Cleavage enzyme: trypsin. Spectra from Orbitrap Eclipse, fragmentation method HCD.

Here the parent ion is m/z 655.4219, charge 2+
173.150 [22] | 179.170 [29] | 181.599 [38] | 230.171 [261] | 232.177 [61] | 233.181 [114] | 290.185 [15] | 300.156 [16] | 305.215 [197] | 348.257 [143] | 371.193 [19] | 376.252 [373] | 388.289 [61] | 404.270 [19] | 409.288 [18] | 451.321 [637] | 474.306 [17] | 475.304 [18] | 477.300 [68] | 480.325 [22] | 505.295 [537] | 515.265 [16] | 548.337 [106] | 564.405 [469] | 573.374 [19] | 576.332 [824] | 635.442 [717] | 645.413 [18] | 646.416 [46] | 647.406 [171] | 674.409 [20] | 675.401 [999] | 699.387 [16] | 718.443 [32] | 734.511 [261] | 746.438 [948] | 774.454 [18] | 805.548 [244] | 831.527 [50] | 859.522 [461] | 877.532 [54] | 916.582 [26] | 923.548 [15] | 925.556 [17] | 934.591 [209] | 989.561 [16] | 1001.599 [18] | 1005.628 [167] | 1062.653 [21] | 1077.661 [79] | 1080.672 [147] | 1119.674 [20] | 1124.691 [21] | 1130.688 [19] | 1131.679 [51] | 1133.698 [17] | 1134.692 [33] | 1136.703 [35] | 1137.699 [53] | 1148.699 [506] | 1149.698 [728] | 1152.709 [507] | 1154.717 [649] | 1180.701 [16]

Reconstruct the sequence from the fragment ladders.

The precursor ion at m/z 655.4219 carries charge 2+, so its neutral mass is 1308.829 Da.

Series: y; read from: C-terminus; start: water plus a proton (19.018):
y1 451.321: +432.303 = K(+304.21)
y2 564.405: +113.084 = L/I
y3 635.442: +71.037 = A
y4 734.511: +99.069 = V
y5 805.548: +71.037 = A
y6 934.591: +129.043 = E
The gap from the last y ion to the whole peptide (MH+) is 375.25, which corresponds to A with the terminal +304.21

b ions in order from the N-terminus, measured from a proton (1.007):
b1 376.252: +375.245 = A with the terminal +304.21
b2 505.295: +129.043 = E
b3 576.332: +71.037 = A
b4 675.401: +99.069 = V
b5 746.438: +71.037 = A
b6 859.522: +113.084 = L/I
MH+ less water exceeds the last b ion by 432.30, corresponding to K(+304.21)

The match is [TMTpro]-AEAVALK[TMTpro] (calculated mass 1308.826 Da). The mass differences alone cannot distinguish L from I.

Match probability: 0.99
Annotation:
- 300.156: internal EAV
- 305.215: intact tag
- 348.257: a1
- 371.193: internal EAVA
- 376.252: b1
- 451.321: y1
- 477.300: a2
- 505.295: b2
- 548.337: a3
- 564.405: y2
- 576.332: b3
- 635.442: y3
- 646.416: precursor-H2O^2
- 647.406: a4
- 675.401: b4
- 718.443: a5
- 734.511: y4
- 746.438: b5
- 805.548: y5
- 831.527: a6
- 859.522: b6
- 916.582: y6-H2O
- 934.591: y6